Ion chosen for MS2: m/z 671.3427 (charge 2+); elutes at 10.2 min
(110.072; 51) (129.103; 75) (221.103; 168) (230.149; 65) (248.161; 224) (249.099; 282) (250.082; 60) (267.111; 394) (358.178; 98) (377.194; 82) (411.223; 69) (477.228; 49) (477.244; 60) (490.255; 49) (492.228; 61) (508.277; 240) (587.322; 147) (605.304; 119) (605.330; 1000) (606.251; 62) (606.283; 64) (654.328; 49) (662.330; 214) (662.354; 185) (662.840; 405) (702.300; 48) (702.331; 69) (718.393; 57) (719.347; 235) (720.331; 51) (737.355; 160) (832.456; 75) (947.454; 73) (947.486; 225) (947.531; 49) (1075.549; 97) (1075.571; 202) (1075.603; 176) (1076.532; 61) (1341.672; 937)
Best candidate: EHKDNLPPYTK
P(correct): 0.99
Chemical formula: C60H92N16O19; Monoisotopic mass: 1340.6725 Da; Precursor error: -1.2 ppm; Share of listed intensity explained: 71%; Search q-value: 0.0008; Observed mass: 1340.671 Da
Fragment annotation: [(110.072, "imm H"), (129.103, "y1-H2O"), (230.149, "y2-H2O"), (248.161, "y2"), (249.099, "b2-H2O"), (267.111, "b2"), (358.178, "internal PPY"), (377.194, "b3-H2O"), (411.223, "y3"), (508.277, "y4"), (587.322, "y5-H2O"), (605.330, "y5"), (662.330, "prec-H2O++"), (719.347, "b6-H2O"), (720.331, "b6-NH3"), (737.355, "b6"), (832.456, "y7"), (947.486, "y8"), (1075.571, "y9"), (1341.672, "prec")]

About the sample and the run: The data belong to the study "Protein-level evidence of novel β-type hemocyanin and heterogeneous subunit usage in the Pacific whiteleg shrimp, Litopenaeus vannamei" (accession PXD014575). Organism: Penaeus vannamei. Sample conditions: material: hemolymph. Enzyme used for proteolysis: trypsin. MS used: TripleTOF 5600.